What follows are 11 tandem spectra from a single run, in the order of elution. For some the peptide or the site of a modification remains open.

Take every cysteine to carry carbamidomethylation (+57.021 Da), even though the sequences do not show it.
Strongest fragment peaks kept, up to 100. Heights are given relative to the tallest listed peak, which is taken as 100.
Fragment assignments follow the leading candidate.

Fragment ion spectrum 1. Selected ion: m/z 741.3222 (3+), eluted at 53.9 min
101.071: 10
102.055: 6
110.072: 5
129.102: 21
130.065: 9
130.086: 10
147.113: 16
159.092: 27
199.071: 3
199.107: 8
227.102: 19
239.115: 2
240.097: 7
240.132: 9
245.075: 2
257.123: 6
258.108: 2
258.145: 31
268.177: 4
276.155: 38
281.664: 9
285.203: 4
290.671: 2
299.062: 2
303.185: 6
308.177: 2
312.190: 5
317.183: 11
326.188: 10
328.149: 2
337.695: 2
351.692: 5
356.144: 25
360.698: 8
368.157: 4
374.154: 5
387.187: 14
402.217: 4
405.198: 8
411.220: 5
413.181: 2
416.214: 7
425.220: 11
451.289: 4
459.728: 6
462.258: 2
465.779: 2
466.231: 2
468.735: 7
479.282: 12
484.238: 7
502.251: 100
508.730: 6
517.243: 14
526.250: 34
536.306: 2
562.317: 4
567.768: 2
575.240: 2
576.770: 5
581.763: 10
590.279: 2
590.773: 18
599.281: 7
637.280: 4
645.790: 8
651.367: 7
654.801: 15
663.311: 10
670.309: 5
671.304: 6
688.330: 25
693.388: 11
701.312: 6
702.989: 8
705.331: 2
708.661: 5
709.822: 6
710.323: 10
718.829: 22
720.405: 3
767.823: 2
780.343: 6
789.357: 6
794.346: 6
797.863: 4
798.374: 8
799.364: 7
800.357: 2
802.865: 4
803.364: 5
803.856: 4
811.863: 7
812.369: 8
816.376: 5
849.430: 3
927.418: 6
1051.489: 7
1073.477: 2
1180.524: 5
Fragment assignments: 147.113 y1 +K, 276.155 y2 +E, 405.198 y3 +E, 502.251 y4 +P, 688.330 y5 +W, 285.203 b2 +KR, 479.282 b4 +GH, 290.671 b5++ +T, 651.367 b6 +A, 326.188 b6++, 575.240 b10++, 767.823 b13++ +EQQ, 129.102 y1-H2O, 130.086 y1-NH3, 258.145 y2-H2O, 387.187 y3-H2O, 484.238 y4-H2O, 671.304 y5-NH3, 798.374 y6-H2O, 799.364 y6-NH3, 927.418 y7-NH3, 268.177 b2-NH3, 462.258 b4-NH3, 562.317 b5-H2O, 281.664 b5-H2O++, 317.183 b6-H2O++, 800.357 b7-H2O, 360.698 b7-H3PO4++, 849.430 b8-H3PO4, 425.220 b8-H3PO4++, 468.735 b9-H3PO4++, 1051.489 b10-H3PO4, 526.250 b10-H3PO4++, 1180.524 b11-H3PO4, 590.773 b11-H3PO4++, 654.801 b12-H3PO4++, 718.829 b13-H3PO4++, 811.863 b14-H3PO4++, 451.289 a4, 708.661 prec-H3PO4+++, 199.107 internal PE-CO, 227.102 internal PE, 239.115 internal HT, 240.097 internal EQ-H2O, 245.075 internal DE, 257.123 internal QQ, 258.108 internal EQ, 356.144 internal PEE, 413.181 internal WPE, 101.071 immonium Q, 102.055 immonium E, 110.072 immonium H, 159.092 immonium W, 812.369 b14-H3PO4++ isotope
Candidate: KRGHTAS(+79.97)ESDEQQWPEEK (prob. 0.75) or KRGHT(+79.97)ASESDEQQWPEEK (prob. 0.25)
Too few site-determining ions to place the modification firmly.

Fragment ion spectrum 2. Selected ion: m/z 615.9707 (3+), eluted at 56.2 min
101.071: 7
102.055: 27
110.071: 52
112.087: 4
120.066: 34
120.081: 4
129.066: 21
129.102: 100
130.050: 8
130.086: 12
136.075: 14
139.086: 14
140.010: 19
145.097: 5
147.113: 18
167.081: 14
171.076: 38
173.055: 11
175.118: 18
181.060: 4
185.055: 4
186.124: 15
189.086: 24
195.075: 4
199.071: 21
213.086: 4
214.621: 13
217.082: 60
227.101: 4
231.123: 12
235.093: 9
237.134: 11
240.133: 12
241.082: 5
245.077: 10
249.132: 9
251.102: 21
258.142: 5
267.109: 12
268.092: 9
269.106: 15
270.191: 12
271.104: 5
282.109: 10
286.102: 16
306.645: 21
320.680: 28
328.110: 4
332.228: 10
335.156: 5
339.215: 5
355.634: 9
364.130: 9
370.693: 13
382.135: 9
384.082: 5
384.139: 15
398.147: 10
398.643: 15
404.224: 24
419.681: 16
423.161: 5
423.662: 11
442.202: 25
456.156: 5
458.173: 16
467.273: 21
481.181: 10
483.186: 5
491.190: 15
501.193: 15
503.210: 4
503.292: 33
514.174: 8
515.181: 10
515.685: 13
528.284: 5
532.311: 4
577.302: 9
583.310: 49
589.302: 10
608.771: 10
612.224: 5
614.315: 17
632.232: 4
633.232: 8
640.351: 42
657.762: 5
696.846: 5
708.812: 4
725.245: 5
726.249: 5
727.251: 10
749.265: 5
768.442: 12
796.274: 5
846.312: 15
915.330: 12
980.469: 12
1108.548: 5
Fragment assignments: 175.118 y1 +R, 404.224 y3 +TQ, 503.292 y4 +V, 640.351 y5 +H, 320.680 y5++, 768.442 y6 +K, 528.284 y9++ +SAE, 270.191 b2 +RL, 696.846 y12-NH3++, 339.215 b3-H3PO4, 467.273 b4-H3PO4, 980.469 b9-H3PO4, 583.310 prec-H3PO4+++, 101.071 immonium Q, 102.055 immonium E, 110.071 immonium H, 112.087 immonium R-NH3
Candidate: RLS(+79.97)QPESAEKHVTQR (prob. 0.98)

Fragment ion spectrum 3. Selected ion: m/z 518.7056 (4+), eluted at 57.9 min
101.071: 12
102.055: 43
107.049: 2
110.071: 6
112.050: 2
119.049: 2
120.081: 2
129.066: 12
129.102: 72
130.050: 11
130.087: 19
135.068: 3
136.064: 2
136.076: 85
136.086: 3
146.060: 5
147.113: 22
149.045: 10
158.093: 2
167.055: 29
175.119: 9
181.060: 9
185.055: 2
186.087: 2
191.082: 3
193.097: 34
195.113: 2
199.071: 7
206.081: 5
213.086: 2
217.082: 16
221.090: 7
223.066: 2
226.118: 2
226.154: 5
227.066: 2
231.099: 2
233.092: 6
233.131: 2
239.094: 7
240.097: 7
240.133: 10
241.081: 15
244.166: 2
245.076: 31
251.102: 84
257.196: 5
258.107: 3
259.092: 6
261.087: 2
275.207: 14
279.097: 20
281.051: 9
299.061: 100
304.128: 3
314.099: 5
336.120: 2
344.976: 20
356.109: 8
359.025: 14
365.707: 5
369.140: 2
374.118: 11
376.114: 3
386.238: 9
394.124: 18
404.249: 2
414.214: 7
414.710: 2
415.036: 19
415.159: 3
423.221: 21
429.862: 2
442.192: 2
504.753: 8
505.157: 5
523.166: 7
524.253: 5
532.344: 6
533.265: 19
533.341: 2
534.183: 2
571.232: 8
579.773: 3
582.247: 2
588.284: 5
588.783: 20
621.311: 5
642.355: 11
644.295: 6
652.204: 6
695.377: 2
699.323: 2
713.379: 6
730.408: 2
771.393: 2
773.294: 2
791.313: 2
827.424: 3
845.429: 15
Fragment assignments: 147.113 y1 +K, 275.207 y2 +K, 404.249 y3 +E, 532.344 y4 +K, 582.247 y9++, 279.097 b2 +DY, 394.124 b3 +D, 523.166 b4 +E, 652.204 b5 +E, 129.102 y1-H2O, 130.087 y1-NH3, 257.196 y2-H2O, 386.238 y3-H2O, 730.408 y6-H3PO4, 365.707 y6-H3PO4++, 845.429 y7-H3PO4, 423.221 y7-H3PO4++, 504.753 y8-H3PO4++, 533.265 y9-H3PO4++, 261.087 b2-H2O, 376.114 b3-H2O, 505.157 b4-H2O, 251.102 a2, 336.120 internal GYD, 356.109 internal DEE-H2O, 374.118 internal DEE, 101.071 immonium Q, 102.055 immonium E, 136.076 immonium Y
Candidate: DYDEEEQGYDS(+79.97)EKEKK (prob. 0.99)

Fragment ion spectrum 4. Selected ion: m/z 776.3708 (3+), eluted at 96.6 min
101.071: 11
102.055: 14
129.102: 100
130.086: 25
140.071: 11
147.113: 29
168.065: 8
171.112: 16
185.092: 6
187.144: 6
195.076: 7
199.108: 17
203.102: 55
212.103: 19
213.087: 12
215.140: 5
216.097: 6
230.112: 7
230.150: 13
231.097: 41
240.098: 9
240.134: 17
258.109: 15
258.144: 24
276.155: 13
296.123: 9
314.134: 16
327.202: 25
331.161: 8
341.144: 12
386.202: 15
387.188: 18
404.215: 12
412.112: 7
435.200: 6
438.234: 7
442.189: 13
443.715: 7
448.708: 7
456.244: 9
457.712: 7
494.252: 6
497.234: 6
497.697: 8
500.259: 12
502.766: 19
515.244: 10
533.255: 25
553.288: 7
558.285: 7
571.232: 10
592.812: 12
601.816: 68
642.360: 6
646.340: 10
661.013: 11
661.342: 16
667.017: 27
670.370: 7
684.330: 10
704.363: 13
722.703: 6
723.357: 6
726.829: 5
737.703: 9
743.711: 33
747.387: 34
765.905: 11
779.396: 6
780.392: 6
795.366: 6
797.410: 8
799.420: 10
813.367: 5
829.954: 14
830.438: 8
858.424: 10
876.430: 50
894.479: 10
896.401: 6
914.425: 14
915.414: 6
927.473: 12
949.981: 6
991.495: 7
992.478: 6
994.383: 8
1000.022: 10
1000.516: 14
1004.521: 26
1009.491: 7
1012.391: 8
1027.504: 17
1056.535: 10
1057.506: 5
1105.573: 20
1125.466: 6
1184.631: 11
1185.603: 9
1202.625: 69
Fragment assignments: 147.113 y1 +K, 276.155 y2 +E, 404.215 y3 +Q, 533.255 y4 +E, 646.340 y5 +I, 747.387 y6 +T, 876.430 y7 +E, 1004.521 y8 +K, 502.766 y8++, 1105.573 y9 +T, 553.288 y9++, 1202.625 y10 +P, 601.816 y10++, 765.905 y13++ +NTL, 829.954 y14++ +K, 894.479 y15++ +E, 231.097 b2 +TE, 412.112 b3 +T(+79.97), 1012.391 b8, 129.102 y1-H2O, 130.086 y1-NH3, 258.144 y2-H2O, 386.202 y3-H2O, 387.188 y3-NH3, 515.244 y4-H2O, 858.424 y7-H2O, 494.252 y8-NH3++, 1185.603 y10-NH3, 592.812 y10-H2O++, 949.981 y16-NH3++, 1000.022 y17-H3PO4++, 213.087 b2-H2O, 314.134 b3-H3PO4, 442.189 b4-H3PO4, 571.232 b5-H3PO4, 813.367 b7-H3PO4, 914.425 b8-H3PO4, 994.383 b8-H2O, 457.712 b8-H3PO4++, 497.697 b8-H2O++, 1027.504 b9-H3PO4, 203.102 a2, 743.711 prec-H3PO4+++, 171.112 internal PT-CO, 187.144 internal TL-CO, 199.108 internal PT, 215.140 internal TL, 216.097 internal NT, 230.112 internal QE-CO, 230.150 internal TK, 240.098 internal QE-H2O, 258.109 internal QE, 327.202 internal PTK, 456.244 internal PTKE, 101.071 immonium Q, 102.055 immonium E, 1000.516 y17-H3PO4++ isotope
Candidate: TET(+79.97)QEKNTLPTKETIEQEK (prob. 0.99)

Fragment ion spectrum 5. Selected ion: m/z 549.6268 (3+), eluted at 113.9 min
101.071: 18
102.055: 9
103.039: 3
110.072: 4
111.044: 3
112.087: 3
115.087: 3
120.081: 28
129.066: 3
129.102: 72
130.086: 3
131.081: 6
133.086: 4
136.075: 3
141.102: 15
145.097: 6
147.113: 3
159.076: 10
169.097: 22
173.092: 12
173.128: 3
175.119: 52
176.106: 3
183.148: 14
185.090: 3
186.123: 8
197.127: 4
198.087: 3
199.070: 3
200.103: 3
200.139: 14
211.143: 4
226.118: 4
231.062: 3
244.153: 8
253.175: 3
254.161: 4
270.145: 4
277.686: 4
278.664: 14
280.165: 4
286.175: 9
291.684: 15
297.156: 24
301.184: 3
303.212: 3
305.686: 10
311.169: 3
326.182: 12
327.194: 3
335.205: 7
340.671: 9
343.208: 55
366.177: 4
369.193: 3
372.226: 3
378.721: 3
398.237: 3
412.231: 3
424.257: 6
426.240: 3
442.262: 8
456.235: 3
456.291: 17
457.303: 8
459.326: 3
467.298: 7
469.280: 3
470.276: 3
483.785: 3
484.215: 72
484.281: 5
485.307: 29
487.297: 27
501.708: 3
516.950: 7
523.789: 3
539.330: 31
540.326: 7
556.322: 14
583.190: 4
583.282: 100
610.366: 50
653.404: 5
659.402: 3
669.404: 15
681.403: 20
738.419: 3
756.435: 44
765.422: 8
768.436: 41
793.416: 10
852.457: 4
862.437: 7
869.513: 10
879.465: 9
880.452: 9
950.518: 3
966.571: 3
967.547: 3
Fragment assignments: 175.119 y1 +R, 343.208 y3 +PA, 456.291 y4 +L, 200.139 b2 +AK, 301.184 b3 +T, 372.226 b4 +A, 485.307 b5 +L, 291.684 b6++ +P, 653.404 b7 +A, 326.182 y3-NH3, 539.330 y5-H3PO4, 610.366 y6-H3PO4, 305.686 y6-H3PO4++, 681.403 y7-H3PO4, 768.436 y8-H3PO4, 467.298 b5-H2O, 426.240 b9-NH3++, 286.175 internal TAL, 297.156 internal PAQ, 101.071 immonium Q, 112.087 immonium R-NH3
Candidate: AKTALPAQSAAT(+79.97)LPAR (prob. 0.99)

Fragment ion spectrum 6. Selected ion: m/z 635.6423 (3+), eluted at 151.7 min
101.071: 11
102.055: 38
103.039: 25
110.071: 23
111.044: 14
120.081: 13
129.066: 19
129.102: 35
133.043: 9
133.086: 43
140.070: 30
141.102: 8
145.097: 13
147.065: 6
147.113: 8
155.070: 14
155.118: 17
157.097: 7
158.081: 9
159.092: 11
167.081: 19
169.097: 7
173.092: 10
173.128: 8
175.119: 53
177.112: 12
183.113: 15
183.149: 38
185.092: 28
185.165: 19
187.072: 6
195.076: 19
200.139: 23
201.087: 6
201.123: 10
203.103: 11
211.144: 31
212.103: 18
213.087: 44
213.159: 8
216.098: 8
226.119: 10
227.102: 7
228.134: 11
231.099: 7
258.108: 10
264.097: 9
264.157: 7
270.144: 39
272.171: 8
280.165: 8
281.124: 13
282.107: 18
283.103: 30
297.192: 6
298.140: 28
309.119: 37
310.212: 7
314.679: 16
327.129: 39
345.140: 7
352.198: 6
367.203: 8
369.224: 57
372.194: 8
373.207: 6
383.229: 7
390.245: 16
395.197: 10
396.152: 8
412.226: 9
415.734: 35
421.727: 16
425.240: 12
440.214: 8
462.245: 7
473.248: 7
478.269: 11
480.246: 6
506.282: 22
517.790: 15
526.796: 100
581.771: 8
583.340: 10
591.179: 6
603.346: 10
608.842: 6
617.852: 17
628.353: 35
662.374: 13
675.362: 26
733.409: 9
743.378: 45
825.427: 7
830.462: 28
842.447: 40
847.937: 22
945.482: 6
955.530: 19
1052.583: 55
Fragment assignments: 175.119 y1 +R, 390.245 y3 +SK, 264.157 y4++ +H, 628.353 y5 +T, 314.679 y5++, 743.378 y6 +D, 372.194 y6++, 842.447 y7 +V, 421.727 y7++, 955.530 y8 +L, 478.269 y8++, 1052.583 y9 +P, 526.796 y9++, 583.340 y10++ +L, 231.099 b2 +ET, 345.140 b3 +N, 825.427 y7-NH3, 517.790 y9-H2O++, 617.852 y11-H3PO4++, 675.362 y12-H3PO4++, 213.087 b2-H2O, 327.129 b3-H2O, 440.214 b4-H2O, 102.055 a1, 203.103 a2, 310.212 internal PLV, 425.240 internal PLVD, 110.071 immonium H
Candidate: ETNLDS(+79.97)LPLVDTHSKR (prob. 0.99)

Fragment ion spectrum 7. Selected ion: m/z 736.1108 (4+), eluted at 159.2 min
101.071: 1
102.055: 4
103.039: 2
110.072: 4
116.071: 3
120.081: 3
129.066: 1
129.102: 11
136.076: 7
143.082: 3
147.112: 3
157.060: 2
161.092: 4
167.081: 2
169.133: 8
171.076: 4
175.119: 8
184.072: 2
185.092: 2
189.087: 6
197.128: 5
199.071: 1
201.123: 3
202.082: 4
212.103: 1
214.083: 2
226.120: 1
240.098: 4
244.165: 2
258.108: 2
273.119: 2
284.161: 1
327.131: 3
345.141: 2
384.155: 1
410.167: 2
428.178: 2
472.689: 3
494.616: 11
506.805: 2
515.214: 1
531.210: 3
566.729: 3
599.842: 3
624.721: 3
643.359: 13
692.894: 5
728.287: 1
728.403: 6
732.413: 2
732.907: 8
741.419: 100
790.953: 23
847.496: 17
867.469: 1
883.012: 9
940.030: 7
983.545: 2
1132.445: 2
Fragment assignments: 175.119 y1 +R, 728.403 y6, 506.805 y8++ +KR, 599.842 y9++ +W, 643.359 y10++ +S, 692.894 y11++ +V, 741.419 y12++ +P, 494.616 y12+++, 790.953 y13++ +V, 847.496 y14++ +L, 883.012 y15++ +A, 940.030 y16++ +N, 983.545 y17++ +S, 189.087 b2 +ST, 732.413 y12-H2O++, 732.907 y12-NH3++, 171.076 b2-H2O, 258.108 b3-H3PO4, 345.141 b4-H3PO4, 161.092 a2, 169.133 internal VP-CO, 184.072 internal SN-H2O, 197.128 internal VP, 201.123 internal LS, 202.082 internal SN, 226.120 internal PQ, 273.119 internal SNA, 284.161 internal PVS, 101.071 immonium Q
Candidate: STS(+79.97)STSSGSNSNALVPVSWKRPQLSQR (prob. 0.25) or STSS(+79.97)TSSGSNSNALVPVSWKRPQLSQR (prob. 0.20) or STSSTS(+79.97)SGSNSNALVPVSWKRPQLSQR (prob. 0.15) or STSSTSS(+79.97)GSNSNALVPVSWKRPQLSQR (prob. 0.15)
Too few site-determining ions to place the modification firmly.

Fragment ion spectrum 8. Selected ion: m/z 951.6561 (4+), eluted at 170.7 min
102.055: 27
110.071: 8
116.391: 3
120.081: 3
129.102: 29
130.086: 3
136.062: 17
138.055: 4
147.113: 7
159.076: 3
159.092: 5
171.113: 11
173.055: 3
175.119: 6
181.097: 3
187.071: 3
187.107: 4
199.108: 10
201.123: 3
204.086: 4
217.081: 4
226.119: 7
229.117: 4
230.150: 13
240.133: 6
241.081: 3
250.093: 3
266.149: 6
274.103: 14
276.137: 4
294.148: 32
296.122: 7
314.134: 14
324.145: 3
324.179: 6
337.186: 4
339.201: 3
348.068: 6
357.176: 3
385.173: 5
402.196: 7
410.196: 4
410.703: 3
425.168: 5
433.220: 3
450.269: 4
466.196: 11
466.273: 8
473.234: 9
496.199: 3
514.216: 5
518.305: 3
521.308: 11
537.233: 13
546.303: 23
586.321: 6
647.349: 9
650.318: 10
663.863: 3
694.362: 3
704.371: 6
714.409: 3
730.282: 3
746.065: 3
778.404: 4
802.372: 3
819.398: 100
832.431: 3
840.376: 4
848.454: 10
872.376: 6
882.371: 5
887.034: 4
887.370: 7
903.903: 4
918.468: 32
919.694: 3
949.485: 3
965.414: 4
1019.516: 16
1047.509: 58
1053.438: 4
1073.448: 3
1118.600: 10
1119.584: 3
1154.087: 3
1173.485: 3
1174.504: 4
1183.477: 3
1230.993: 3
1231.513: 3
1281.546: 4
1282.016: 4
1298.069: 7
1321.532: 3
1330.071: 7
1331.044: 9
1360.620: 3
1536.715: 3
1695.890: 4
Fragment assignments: 147.113 y1 +K, 294.148 y2 +M(+15.99), 466.196 y4 +GD, 537.233 y5 +A, 650.318 y6 +L, 778.404 y7 +K, 919.694 y23+++, 1173.485 y30+++, 433.220 b3 +REF, 546.303 b4 +I, 647.349 b5 +T, 324.179 b5++, 704.371 b6 +G, 819.398 b7 +D, 918.468 b8 +V, 1047.509 b9 +E, 129.102 y1-H2O, 130.086 y1-NH3, 230.150 y2-CH4SO, 276.137 y2-H2O, 402.196 y4-CH4SO, 473.234 y5-CH4SO, 586.321 y6-CH4SO, 714.409 y7-CH4SO, 872.376 y15-H3PO4++, 965.414 y16-H3PO4++, 1073.448 y18-H3PO4++, 802.372 b7-NH3, 518.305 a4, 1019.516 a9, 159.076 internal TG, 171.113 internal PT-CO, 173.055 internal GD, 181.097 internal PT-H2O, 187.071 internal DA, 199.108 internal PT, 201.123 internal VE-CO, 217.081 internal TD, 229.117 internal VE, 274.103 internal TGD, 296.122 internal PTD-H2O, 314.134 internal PTD, 324.145 internal WH, 357.176 internal LAGD, 385.173 internal PTDA, 514.216 internal PTDAE, 102.055 immonium E, 110.071 immonium H, 120.081 immonium F, 159.092 immonium W
Candidate: REFITGDVEPTDAESEWHS(+79.97)ENEEEEKLAGDM(+15.99)K (prob. 0.98)

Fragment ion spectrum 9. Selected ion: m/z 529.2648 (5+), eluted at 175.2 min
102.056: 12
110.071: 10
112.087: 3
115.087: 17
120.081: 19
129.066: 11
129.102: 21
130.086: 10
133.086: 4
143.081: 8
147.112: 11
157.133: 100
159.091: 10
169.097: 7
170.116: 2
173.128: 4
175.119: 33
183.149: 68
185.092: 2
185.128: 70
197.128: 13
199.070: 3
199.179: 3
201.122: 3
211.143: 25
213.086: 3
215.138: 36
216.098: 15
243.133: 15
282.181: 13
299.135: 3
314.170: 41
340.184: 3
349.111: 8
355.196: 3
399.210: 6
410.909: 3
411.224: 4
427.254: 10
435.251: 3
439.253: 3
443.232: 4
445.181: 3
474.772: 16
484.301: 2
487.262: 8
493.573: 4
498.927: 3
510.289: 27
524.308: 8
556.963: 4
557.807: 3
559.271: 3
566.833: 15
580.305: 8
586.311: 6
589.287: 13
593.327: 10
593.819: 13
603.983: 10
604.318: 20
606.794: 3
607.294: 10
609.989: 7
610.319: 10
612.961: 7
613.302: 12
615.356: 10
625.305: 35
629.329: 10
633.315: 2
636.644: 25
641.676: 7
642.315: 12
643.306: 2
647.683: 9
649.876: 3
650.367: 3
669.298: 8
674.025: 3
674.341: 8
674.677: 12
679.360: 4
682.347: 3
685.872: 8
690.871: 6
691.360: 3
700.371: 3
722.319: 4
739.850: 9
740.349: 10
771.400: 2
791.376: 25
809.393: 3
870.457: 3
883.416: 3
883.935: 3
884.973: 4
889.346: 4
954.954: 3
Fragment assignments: 175.119 y1 +R, 399.210 y3 +SH, 625.305 y5 +PE, 889.346 y7 +PS(+79.97), 445.181 y7++, 669.298 y17+++, 185.128 b2 +AL, 314.170 b3 +E, 427.254 b4 +L, 524.308 b5 +P, 607.294 y5-H2O, 791.376 y7-H3PO4, 739.850 y12-H3PO4++, 883.416 y15-H3PO4++, 157.133 a2, 282.181 internal PLA, 340.184 internal ELP, 102.056 immonium E, 110.071 immonium H, 112.087 immonium R-NH3, 740.349 y12-H3PO4++ isotope
Candidate: ALELPLAASSIPRPRT(+79.97)PS(+79.97)PESHR (prob. 0.75) or ALELPLAAS(+79.97)SIPRPRTPS(+79.97)PESHR (prob. 0.15) or ALELPLAASS(+79.97)IPRPRTPS(+79.97)PESHR (prob. 0.10)
Too few site-determining ions to place the modification firmly.

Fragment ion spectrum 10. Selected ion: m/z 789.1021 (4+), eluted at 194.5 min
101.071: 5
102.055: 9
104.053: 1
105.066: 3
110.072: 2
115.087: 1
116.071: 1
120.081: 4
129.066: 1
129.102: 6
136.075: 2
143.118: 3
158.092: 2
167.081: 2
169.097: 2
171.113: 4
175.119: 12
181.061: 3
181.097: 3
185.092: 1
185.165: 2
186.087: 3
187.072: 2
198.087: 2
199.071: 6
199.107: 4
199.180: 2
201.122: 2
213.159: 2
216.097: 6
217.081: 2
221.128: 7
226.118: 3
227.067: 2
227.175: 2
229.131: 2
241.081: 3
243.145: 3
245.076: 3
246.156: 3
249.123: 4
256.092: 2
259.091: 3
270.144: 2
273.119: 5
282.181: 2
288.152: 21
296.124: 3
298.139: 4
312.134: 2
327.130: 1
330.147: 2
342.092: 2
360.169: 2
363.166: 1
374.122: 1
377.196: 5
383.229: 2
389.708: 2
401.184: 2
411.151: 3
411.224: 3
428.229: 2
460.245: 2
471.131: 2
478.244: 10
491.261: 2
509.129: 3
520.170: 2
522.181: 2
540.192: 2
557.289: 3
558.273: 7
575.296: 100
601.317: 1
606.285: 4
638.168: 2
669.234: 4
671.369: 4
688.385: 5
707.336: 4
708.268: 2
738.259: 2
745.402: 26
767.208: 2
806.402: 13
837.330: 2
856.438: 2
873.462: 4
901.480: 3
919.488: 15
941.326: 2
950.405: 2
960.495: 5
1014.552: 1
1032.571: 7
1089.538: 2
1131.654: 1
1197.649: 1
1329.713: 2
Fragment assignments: 175.119 y1 +R, 246.156 y2 +A, 377.196 y3 +M, 478.244 y4 +T, 575.296 y5 +P, 288.152 y5++, 688.385 y6 +L, 745.402 y7 +G, 873.462 y8 +Q, 960.495 y9 +S, 1089.538 y10 +E, 249.123 b2 +TF, 363.166 b3 +N, 491.261 b4 +K, 606.285 b5 +D, 707.336 b6 +T, 806.402 b7 +V, 919.488 b8 +I, 460.245 b8++, 1032.571 b9 +I, 158.092 y1-NH3, 229.131 y2-NH3, 360.169 y3-NH3, 557.289 y5-H2O, 558.273 y5-NH3, 856.438 y8-NH3, 428.229 y8-H2O++, 901.480 b8-H2O, 1014.552 b9-H2O, 1329.713 b12-H3PO4, 221.128 a2, 143.118 internal GL-CO, 171.113 internal GL, 181.097 internal PT-H2O, 185.165 internal VI-CO, 186.087 internal QG, 198.087 internal SQ-H2O, 199.071 internal DT-H2O, 199.107 internal PT, 199.180 internal II-CO, 201.122 internal TV, 213.159 internal VI, 216.097 internal SQ, 217.081 internal DT, 227.067 internal ED-H2O, 227.175 internal II, 241.081 internal EE-H2O, 243.145 internal NK, 245.076 internal ED, 259.091 internal EE, 273.119 internal SQG, 330.147 internal PTM, 374.122 internal EDE, 401.184 internal PTMA, 509.129 internal PS(+79.97)ED, 638.168 internal PS(+79.97)EDE, 767.208 internal PS(+79.97)EDEE, 101.071 immonium Q, 102.055 immonium E, 104.053 immonium M, 120.081 immonium F
Candidate: TFNKDTVIIVS(+79.97)EPS(+79.97)EDEESQGLPTMAR (prob. 0.98)

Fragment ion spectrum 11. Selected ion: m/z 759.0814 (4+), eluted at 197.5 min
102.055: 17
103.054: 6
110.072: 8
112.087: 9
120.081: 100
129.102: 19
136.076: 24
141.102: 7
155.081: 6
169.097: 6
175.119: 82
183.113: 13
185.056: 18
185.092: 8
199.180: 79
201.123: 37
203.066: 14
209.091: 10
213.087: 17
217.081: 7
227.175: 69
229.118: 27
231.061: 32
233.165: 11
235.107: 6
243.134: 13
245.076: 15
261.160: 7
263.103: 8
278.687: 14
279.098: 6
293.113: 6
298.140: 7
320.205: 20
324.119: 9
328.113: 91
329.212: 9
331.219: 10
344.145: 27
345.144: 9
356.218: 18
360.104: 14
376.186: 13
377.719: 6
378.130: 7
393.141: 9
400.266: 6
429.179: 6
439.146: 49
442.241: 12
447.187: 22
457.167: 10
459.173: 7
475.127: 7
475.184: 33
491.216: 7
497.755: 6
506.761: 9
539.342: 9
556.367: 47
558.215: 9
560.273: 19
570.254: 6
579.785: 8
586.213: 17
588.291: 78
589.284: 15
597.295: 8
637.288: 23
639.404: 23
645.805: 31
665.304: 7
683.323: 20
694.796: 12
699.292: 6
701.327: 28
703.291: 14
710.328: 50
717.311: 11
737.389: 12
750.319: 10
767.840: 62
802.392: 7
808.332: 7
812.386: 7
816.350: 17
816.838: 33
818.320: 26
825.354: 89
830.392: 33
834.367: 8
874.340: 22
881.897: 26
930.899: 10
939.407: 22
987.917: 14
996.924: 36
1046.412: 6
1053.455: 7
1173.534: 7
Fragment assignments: 175.119 y1 +R, 331.219 y2 +R, 556.367 y4 +PK, 278.687 y4++, 637.288 y9++, 694.796 y10++ +D, 874.340 y13++ +DDE, 227.175 b2 +IL, 356.218 b3 +E, 683.323 b6 +PDD, 830.392 b7 +F, 1173.534 b10 +LDD, 539.342 y4-NH3, 639.404 y5-H3PO4, 320.205 y5-H3PO4++, 377.719 y6-H3PO4++, 442.241 y7-H3PO4++, 506.761 y8-H3PO4++, 588.291 y9-H3PO4++, 645.805 y10-H3PO4++, 710.328 y11-H3PO4++, 767.840 y12-H3PO4++, 825.354 y13-H3PO4++, 881.897 y14-H3PO4++, 939.407 y15-H3PO4++, 996.924 y16-H3PO4++, 1053.455 y17-H3PO4++, 812.386 b7-H2O, 199.180 a2, 802.392 a7, 185.092 internal PD-CO, 201.123 internal LD-CO, 203.066 internal DD-CO, 213.087 internal PD, 217.081 internal DE-CO, 229.118 internal LD, 231.061 internal DD, 233.165 internal FL-CO, 235.107 internal DF-CO, 243.134 internal LE, 245.076 internal DE, 261.160 internal FL, 263.103 internal DF, 279.098 internal DY, 293.113 internal YE, 328.113 internal PDD, 344.145 internal LDD, 360.104 internal DDE, 376.186 internal DFL, 378.130 internal DDF, 459.173 internal DDLD, 475.127 internal DDED, 475.184 internal PDDF, 491.216 internal DDFL, 703.291 internal PDDFLD, 102.055 immonium E, 112.087 immonium R-NH3, 120.081 immonium F, 136.076 immonium Y
Candidate: ILEPDDFLDDLDDEDYEEDT(+79.97)PKRR (prob. 0.99)

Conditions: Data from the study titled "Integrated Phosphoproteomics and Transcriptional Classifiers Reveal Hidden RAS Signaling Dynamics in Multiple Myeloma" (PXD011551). Species sampled: Homo sapiens. The sample: health: multiple myeloma; strain: AMO-1; extract: phosphopeptide enrichment (Fe3+-IMAC). Peptides were produced with trypsin as the protease. How were the spectra acquired? On Q Exactive Plus, using HCD.